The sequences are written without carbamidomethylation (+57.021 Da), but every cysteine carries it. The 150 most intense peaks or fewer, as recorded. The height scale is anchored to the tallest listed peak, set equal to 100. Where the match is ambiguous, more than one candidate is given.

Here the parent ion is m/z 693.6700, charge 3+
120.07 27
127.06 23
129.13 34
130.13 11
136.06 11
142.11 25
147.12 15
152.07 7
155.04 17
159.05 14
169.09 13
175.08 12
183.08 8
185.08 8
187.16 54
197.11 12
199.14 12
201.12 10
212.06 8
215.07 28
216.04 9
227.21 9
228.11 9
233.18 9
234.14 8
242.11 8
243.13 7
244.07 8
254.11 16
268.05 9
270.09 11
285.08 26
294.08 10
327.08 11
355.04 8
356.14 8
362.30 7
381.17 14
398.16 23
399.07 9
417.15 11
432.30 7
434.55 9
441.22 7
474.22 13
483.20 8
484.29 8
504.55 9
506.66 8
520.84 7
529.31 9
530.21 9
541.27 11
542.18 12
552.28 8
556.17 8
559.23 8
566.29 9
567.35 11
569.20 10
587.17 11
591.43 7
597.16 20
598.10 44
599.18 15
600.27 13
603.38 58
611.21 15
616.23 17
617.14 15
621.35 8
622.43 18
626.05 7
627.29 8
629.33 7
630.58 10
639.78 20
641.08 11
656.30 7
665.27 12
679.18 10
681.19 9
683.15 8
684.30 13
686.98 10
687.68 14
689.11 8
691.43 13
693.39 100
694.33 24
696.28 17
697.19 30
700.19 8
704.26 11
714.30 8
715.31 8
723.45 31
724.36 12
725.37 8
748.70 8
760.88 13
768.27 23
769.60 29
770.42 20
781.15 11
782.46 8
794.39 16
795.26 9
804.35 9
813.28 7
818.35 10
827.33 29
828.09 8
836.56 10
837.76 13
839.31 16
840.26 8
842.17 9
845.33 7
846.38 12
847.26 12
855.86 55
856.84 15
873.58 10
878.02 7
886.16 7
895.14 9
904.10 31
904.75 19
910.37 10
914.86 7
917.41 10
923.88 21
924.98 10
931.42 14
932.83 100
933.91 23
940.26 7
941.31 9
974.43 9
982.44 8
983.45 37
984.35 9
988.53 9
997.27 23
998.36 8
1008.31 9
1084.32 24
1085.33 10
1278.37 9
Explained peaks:
- y2, 294.08
- y3, 381.17
- y5, 598.10
- y6, 697.19
- y7, 768.27
- y8, 839.31
- y9, 940.26
- y10, 997.27
- y11, 1084.32
- y12++, 611.21
- y13, 1278.37
- y13++, 639.78
- y14++, 696.28
- y16++, 827.33
- y17++, 855.86
- y18++, 904.10
- y18+++, 603.38
- y19++, 932.83
- y20++, 983.45
- b2, 215.07
- b14++, 656.30
- y6-H2O, 679.18
- a3, 244.07
- imm F, 120.07
- y5 M+1, 599.18
- y10 M+1, 998.36
- y11 M+1, 1085.33
Candidate sequences: {"ITGPGN[+0.9840]FIGHSGTAAVGCSFK": "95%"}
Monoisotopic mass: 2077.9891 Da
Error: -0.5 ppm
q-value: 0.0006
Source protein: FACT complex subunit Ssrp1 (Ssrp, Q05344)
Organism: Drosophila melanogaster
Neutral mass: 2077.988 Da
Residues the ladder does not order: N6-F7, G17-C18, F20-K21

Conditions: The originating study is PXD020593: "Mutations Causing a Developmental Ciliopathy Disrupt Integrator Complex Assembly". The study's record names Drosophila melanogaster and Homo sapiens. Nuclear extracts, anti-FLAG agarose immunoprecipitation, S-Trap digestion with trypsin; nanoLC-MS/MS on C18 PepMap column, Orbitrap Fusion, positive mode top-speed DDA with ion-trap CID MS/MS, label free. Protein cleavage by trypsin. Instrument = Orbitrap Fusion. Fragment masses are of low resolution, good to about 0.5 m/z.